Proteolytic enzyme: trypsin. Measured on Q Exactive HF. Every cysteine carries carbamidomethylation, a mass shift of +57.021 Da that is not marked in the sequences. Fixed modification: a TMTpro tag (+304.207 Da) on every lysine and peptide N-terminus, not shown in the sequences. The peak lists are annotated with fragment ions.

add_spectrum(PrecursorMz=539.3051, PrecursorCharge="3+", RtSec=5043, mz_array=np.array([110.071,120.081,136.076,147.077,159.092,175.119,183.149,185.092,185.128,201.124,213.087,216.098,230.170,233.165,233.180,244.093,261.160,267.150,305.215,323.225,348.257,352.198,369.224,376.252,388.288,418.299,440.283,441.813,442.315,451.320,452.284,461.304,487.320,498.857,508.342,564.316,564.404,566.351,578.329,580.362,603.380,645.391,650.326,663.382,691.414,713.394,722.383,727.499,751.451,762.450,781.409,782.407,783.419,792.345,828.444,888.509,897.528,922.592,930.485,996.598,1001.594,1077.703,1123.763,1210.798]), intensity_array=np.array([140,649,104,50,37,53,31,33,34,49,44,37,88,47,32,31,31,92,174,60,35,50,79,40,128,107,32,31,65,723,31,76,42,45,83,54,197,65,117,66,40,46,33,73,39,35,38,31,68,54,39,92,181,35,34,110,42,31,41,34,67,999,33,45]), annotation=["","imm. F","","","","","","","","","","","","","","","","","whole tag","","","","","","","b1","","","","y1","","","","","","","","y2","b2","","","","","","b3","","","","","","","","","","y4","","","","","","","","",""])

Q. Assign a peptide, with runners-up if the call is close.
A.
- LCLPDFDK 98%

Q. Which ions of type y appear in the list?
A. y1, y2 and y4.

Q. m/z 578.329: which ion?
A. At m/z 578.329: b2, corresponding to the first 2 residues (LC), charge 1+.

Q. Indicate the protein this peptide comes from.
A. Branched-chain-amino-acid aminotransferase, mitochondrial (Bcat2, O35854), residues 135 to 142.